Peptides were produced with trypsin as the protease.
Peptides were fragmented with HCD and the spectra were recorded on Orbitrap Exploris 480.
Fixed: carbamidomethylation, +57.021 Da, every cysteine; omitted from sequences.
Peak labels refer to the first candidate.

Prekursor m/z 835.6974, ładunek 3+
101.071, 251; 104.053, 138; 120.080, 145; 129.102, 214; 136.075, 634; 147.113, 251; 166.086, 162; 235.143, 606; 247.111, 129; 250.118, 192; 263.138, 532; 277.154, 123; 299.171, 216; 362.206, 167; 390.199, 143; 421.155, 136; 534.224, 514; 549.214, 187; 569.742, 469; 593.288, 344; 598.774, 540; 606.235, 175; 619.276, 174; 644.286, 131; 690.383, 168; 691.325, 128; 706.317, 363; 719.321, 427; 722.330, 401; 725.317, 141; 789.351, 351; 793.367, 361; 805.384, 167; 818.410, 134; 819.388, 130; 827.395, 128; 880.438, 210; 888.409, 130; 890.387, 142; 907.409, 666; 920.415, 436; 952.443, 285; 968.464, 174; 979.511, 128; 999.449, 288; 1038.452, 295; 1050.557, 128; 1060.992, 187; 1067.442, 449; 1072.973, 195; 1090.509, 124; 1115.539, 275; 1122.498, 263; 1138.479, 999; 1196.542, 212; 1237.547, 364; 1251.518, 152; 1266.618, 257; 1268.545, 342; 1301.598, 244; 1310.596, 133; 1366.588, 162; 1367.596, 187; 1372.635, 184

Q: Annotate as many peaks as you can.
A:
1138.479: b10
907.409: y9
136.075: Imm-Y
534.224: b9^2+
569.742: b10^2+
1067.442: b9
722.330: y7
1237.547: b11
793.367: y8
789.351: b7
593.288: y6
1268.545: y12
1038.452: y10
147.113: y1
129.102: y1-18
1367.596: y13
619.276: b11^2+
1366.588: b12
1251.518: y12-17
120.080: Imm-F
890.387: y9-17
725.317: b13-18^2+
104.053: Imm-M

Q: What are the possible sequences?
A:
1) RPDGTFDYDAVETMNAESTNGSK	99%
Likely co-fragmented peptide: YVVM[+15.9949]SAPSKDDTPM[+15.9949]FVCGVNEK (3+), giving b2 263.138, b3 362.206, y3 390.199, y6 706.317, y7 805.384, y10 1196.542, b12 1310.596